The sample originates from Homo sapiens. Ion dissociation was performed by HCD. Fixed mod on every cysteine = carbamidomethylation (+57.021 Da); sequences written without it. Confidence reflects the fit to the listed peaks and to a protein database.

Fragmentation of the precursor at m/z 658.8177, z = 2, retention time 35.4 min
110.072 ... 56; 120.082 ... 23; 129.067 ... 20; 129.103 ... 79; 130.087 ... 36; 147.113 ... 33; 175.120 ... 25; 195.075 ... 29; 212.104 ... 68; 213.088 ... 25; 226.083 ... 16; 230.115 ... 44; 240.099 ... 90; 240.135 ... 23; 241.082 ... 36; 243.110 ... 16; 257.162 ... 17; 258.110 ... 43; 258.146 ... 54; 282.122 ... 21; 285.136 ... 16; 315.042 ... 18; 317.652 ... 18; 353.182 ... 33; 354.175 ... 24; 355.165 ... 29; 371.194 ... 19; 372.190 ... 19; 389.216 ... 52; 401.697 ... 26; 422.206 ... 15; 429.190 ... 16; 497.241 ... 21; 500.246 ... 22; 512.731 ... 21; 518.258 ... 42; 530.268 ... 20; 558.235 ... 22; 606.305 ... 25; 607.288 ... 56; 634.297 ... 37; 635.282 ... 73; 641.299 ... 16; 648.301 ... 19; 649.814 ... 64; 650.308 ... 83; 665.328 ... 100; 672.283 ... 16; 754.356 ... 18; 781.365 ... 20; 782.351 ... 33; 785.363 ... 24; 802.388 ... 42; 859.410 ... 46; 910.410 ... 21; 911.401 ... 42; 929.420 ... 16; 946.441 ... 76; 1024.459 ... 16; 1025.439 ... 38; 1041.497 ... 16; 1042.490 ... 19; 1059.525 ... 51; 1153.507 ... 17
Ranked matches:
* QELSGHFENQK, probability 0.99
Modified residues: none | Theoretical neutral mass: 1315.6157 Da | Precursor error: +3.9 ppm | Bond coverage: 8 of 10 | Stretches of unproven order: Q1-E2, N9-Q10
Fragment annotation:
- y1, 147.113
- y3, 389.216
- y4, 518.258
- y5, 665.328
- y6, 802.388
- y6++, 401.697
- y7, 859.410
- y8, 946.441
- y9, 1059.525
- y9++, 530.268
- b2, 258.110
- b3, 371.194
- y1-H2O, 129.103
- y1-NH3, 130.087
- y2-H2O, 257.162
- y2-NH3, 258.146
- y3-NH3, 372.190
- y4-H2O, 500.246
- y5-NH3, 648.301
- y6-NH3, 785.363
- y8-NH3, 929.420
- y9-NH3, 1042.490
- b2-H2O, 240.099
- b2-NH3, 241.082
- b3-H2O, 353.182
- b5-H2O, 497.241
- b6-H2O, 634.297
- b6-NH3, 635.282
- b6-H2O++, 317.652
- b7-H2O, 781.365
- b7-NH3, 782.351
- b8-H2O, 910.410
- b8-NH3, 911.401
- b9-H2O, 1024.459
- b9-NH3, 1025.439
- b9-H2O++, 512.731
- a2, 230.115
- parent-H2O++, 649.814
- parent-NH3++, 650.308
- internal-NQ, 243.110
- internal-SGH, 282.122
- internal-HF, 285.136
- internal-SGHF, 429.190
- imm(H), 110.072
- imm(F), 120.082